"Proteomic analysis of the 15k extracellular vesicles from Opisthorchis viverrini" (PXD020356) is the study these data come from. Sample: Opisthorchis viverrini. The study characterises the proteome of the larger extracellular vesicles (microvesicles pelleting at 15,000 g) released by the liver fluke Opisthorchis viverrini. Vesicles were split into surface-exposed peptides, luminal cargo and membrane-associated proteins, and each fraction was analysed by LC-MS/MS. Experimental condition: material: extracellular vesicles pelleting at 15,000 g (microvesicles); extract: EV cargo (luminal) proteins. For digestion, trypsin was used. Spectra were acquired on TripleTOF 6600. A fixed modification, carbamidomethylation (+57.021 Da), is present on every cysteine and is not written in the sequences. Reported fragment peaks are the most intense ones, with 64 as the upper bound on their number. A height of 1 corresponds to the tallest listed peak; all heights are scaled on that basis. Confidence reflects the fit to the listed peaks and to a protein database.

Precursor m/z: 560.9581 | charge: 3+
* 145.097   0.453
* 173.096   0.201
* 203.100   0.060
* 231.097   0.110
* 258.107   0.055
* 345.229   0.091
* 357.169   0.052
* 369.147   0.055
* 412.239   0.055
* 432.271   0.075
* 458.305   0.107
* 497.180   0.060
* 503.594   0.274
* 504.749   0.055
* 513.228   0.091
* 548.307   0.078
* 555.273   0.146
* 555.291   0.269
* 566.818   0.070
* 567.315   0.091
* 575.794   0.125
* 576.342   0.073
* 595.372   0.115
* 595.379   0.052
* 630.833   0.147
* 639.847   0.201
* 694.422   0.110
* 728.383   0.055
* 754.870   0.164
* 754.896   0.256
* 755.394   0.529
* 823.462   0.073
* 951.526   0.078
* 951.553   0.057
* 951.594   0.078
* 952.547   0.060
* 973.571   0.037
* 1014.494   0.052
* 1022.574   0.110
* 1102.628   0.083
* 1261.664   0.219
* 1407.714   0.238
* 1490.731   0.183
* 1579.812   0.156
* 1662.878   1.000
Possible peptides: {"TATEQQAQEVHLAVR": "99%"}
Chemical formula: C70H117N23O25
Monoisotopic mass: 1679.8591 Da
Error: -3.9 ppm
Share of listed intensity explained: 54%
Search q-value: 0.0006
Matched peaks: y3 = 345.229 | y4 = 458.305 | y5 = 595.372 | y6 = 694.422 | y7 = 823.462 | y7 2+ = 412.239 | y8 = 951.526 | y9 = 1022.574 | y11 2+ = 639.847 | y13 2+ = 754.896 | y13 3+ = 503.594 | y14 = 1579.812 | b2 = 173.096 | b13 = 1407.714 | y10-H2O 2+ = 566.818 | y10-NH3 2+ = 567.315 | y11-NH3 = 1261.664 | y11-H2O 2+ = 630.833 | b5-H2O = 513.228 | a2 = 145.097 | prec-NH3 3+ = 555.291 | internal-TE-CO = 203.100 | internal-TE = 231.097 | internal-EQ = 258.107